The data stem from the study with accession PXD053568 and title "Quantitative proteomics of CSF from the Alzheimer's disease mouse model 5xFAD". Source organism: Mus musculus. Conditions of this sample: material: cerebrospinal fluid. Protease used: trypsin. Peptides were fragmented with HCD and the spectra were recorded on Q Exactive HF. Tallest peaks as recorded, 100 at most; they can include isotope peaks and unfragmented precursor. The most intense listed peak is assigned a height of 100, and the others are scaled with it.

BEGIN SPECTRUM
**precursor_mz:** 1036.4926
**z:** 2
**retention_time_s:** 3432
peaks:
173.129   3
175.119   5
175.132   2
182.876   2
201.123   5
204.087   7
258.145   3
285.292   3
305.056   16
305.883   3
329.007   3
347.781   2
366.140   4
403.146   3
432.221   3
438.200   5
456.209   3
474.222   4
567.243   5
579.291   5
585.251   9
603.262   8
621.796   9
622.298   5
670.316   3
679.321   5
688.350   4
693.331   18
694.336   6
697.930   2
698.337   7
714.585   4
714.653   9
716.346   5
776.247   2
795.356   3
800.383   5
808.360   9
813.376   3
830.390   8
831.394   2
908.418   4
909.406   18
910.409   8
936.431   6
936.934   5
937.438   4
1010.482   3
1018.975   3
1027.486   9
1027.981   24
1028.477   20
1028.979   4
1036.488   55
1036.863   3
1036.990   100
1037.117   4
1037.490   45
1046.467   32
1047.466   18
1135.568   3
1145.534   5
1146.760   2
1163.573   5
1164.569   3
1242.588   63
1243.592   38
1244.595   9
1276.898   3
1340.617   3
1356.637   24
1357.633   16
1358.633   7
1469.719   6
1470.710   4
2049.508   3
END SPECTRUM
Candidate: SLGSEEINPVHTDNFQER
Probability: 0.99
Formula: C87H134N26O33; Theoretical neutral mass: 2070.9607 Da; Precursor error: +4.8 ppm; Share of listed intensity explained: 85%; Bonds covered: 14 of 17; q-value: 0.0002; Protein: Fractalkine (Cx3cl1, O35188); Order taken from the database: S1-L2, S4-E5, Q16-E17
Fragment matches:
173.129 → a2
175.119 → y1
201.123 → b2
258.145 → b3
403.146 → internal GSEE
432.221 → y3
456.209 → b5-H2O
474.222 → b5
579.291 → y4
585.251 → b6-H2O
603.262 → b6
621.796 → y10++
622.298 → y10++ 13C
688.350 → a7
693.331 → y5
694.336 → y5 13C
698.337 → b7-H2O
716.346 → b7
808.360 → y6
830.390 → b8
831.394 → b8 13C
909.406 → y7
910.409 → y7 13C
936.431 → y16++
936.934 → y16++ 13C
937.438 → y16++ 13C2
1027.486 → p-H2O++
1027.981 → p-NH3++
1028.477 → p-NH3++ 13C
1028.979 → p-NH3++ 13C2
1036.488 → p++
1036.990 → p++ 13C
1037.490 → p++ 13C2
1046.467 → y8
1047.466 → y8 13C
1135.568 → a11
1145.534 → y9
1163.573 → b11
1164.569 → b11 13C
1242.588 → y10
1243.592 → y10 13C
1244.595 → y10 13C2
1356.637 → y11
1357.633 → y11 13C
1358.633 → y11 13C2
1469.719 → y12
1470.710 → y12 13C